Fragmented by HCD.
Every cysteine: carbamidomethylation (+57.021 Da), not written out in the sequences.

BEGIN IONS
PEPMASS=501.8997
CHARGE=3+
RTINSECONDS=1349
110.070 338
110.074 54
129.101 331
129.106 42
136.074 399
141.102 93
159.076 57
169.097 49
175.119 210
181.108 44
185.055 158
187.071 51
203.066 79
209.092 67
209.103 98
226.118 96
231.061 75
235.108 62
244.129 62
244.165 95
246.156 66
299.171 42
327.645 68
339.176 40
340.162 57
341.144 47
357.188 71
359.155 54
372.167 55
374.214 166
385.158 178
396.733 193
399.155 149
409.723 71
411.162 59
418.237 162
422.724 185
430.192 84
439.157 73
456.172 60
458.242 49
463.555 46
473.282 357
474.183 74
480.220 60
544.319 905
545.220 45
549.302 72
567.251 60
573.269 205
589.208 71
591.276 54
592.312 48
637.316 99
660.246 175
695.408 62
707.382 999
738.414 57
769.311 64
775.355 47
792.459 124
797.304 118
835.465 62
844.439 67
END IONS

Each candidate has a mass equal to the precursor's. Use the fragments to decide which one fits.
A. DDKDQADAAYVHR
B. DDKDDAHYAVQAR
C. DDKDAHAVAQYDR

B
Matching b and y ions: 6 for A, 18 for B and 7 for C.

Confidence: 0.99
Assigned peaks: {"y1": 175.119, "y2": 246.156, "y3": 374.214, "y4": 473.282, "y5": 544.319, "y6": 707.382, "y7": 844.439, "y7(2+)": 422.724, "y8(2+)": 458.242, "y10(2+)": 573.269, "y11(2+)": 637.316, "y12(3+)": 463.555, "b2": 231.061, "b3": 359.155, "b4": 474.183, "b5": 589.208, "b6": 660.246, "b7": 797.304, "b7(2+)": 399.155, "y3-NH3": 357.188, "b3-H2O": 341.144, "b4-H2O": 456.172, "a2": 203.066, "a7": 769.311, "int(DA-CO)": 159.076, "int(AH-CO)": 181.108, "int(DA)": 187.071, "int(AH)": 209.103, "int(YA)": 235.108, "int(DK)": 244.129, "int(AVQ)": 299.171, "int(AHY)": 372.167, "int(KDDA)": 430.192, "int(DDAH)": 439.157, "immonium H": 110.070, "immonium Y": 136.074}